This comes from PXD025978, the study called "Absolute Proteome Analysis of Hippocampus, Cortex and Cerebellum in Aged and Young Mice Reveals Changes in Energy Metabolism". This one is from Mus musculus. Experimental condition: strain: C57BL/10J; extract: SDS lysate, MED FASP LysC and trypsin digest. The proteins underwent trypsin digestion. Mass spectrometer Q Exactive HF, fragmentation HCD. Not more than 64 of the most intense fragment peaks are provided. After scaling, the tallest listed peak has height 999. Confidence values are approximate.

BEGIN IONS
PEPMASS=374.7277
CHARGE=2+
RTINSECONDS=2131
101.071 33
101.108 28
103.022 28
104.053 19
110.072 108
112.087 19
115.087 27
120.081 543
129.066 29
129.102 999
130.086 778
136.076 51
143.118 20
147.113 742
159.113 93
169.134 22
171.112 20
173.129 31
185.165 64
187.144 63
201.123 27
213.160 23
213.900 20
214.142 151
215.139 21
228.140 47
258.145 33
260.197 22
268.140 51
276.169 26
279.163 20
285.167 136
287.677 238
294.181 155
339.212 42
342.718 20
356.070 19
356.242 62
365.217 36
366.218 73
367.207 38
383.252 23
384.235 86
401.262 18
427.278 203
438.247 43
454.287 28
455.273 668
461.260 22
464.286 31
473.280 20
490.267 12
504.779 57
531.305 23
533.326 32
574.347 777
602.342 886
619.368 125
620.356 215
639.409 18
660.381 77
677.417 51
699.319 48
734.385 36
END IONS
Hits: {"AGRVAFK": "99%"}
Calculated monoisotopic mass: 747.4392 Da | Precursor error: +2.3 ppm | Protein match: Sodium/potassium-transporting ATPase subunit beta-2 (Atp1b2, P14231) | Position in protein: 278-284 | Organism: Mus musculus | Specificity: one end was not made by the enzyme | Residues the ladder does not order: none
Fragment matches:
101.071  a2
101.108  imm. K
112.087  imm. R-NH3
120.081  imm. F
129.066  b2
129.102  y1-H2O
130.086  y1-NH3
143.118  internal VA-CO
147.113  y1
171.112  internal VA
228.140  b5 2+
268.140  b3-NH3
276.169  y2-H2O
285.167  b3
294.181  y2
339.212  y6 2+
356.242  a4
365.217  y3
366.218  p-NH3 2+
367.207  b4-NH3
384.235  b4
427.278  a5
438.247  b5-NH3
455.273  b5
464.286  y4
574.347  a6
602.342  b6
660.381  y6-NH3
677.417  y6